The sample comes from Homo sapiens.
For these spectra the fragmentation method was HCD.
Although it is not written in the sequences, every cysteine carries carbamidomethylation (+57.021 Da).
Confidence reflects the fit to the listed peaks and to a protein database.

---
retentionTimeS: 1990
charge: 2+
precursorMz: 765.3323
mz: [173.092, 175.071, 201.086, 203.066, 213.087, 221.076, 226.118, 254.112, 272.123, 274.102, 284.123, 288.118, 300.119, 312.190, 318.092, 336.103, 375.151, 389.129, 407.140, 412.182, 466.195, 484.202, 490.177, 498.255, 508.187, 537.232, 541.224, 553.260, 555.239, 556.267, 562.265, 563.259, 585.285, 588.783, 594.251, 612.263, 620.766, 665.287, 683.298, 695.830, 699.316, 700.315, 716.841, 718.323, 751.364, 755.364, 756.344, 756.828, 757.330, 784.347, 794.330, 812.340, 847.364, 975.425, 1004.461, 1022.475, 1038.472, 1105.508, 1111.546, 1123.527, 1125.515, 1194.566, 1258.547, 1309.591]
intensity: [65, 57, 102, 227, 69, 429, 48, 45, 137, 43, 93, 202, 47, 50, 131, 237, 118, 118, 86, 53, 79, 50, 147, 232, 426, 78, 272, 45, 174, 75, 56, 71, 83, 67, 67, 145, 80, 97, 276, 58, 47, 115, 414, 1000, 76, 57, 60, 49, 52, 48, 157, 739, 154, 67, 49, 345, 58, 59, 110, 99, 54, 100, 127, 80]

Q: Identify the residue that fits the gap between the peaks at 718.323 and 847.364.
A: Observed 129.041, residue mass 129.043, matched to glutamate (E).

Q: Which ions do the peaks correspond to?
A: 221.076 -> y2, 336.103 -> y3, 407.140 -> y4, 508.187 -> y5, 718.323 -> y7, 847.364 -> y8, 975.425 -> y10, 1258.547 -> y13, 201.086 -> b2, 272.123 -> b3, 484.202 -> b5, 555.239 -> b6, 612.263 -> b7, 683.298 -> b8, 812.340 -> b9, 1022.475 -> b11, 1123.527 -> b12, 1194.566 -> b13, 1309.591 -> b14, 203.066 -> y2-H2O, 318.092 -> y3-H2O, 389.129 -> y4-H2O, 490.177 -> y5-H2O, 700.315 -> y7-H2O, 254.112 -> b3-H2O, 466.195 -> b5-H2O, 537.232 -> b6-H2O, 594.251 -> b7-H2O, 665.287 -> b8-H2O, 794.330 -> b9-H2O, 1004.461 -> b11-H2O, 1105.508 -> b12-H2O, 173.092 -> a2, 784.347 -> a9, 213.087 -> internal PD, 274.102 -> internal ADS, 284.123 -> internal APD, 288.118 -> internal TAD, 312.190 -> internal PIT, 375.151 -> internal TADS, 412.182 -> internal PDAGA, 498.255 -> internal PITAD, 541.224 -> internal PDAGAE, 585.285 -> internal PITADS

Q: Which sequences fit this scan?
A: EAAPDAGAEPITADSD (99%)

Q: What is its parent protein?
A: Cell cycle and apoptosis regulator protein 2 (CCAR2, Q8N163), residues 288 to 303.